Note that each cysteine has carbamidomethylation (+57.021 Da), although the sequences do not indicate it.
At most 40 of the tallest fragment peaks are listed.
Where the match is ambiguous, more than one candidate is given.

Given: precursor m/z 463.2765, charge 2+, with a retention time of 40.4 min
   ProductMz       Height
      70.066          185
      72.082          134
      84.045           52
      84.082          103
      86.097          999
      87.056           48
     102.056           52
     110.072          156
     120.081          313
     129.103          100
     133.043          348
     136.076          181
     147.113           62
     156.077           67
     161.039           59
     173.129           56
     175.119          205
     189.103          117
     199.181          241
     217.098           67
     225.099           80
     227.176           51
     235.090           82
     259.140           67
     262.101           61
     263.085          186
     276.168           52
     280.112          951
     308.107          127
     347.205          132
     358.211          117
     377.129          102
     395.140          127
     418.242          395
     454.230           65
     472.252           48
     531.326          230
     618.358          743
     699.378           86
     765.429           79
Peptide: LLNINPNK (firm, 99%)
Chemical formula: C41H72N12O12
Monoisotopic mass: 924.5393 Da
Mass error: -0.9 ppm
Bond coverage: 4 of 7
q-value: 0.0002
Source protein: Lysosome-associated membrane glycoprotein 1 (LAMP1, P11279)
Residues: 255-262
Organism: Homo sapiens
Precursor neutral mass: 924.538 Da
Residues whose order the peaks leave open: N3-I4, P6-N7
Peak identities: imm. P (70.066); imm. K-NH3 (84.082); imm. L/I (86.097); imm. N (87.056); y1-H2O (129.103); y1 (147.113); a2 (199.181); b2 (227.176); y3 (358.211); y4 (472.252); y6 (699.378)
Probable second peptide in the scan: CFSLAATR (2+, m/z 463.23): y1 (175.119); y2 (276.168); b2 (308.107); y3 (347.205); b3 (395.140); y4 (418.242); y5 (531.326); y6 (618.358); y7 (765.429)

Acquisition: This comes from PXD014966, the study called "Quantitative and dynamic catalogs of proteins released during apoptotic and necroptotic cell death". Biological source: Homo sapiens. Experimental condition: time: 1 h; method: label-free. Cleavage enzyme: trypsin. Note that fragmentation was by HCD.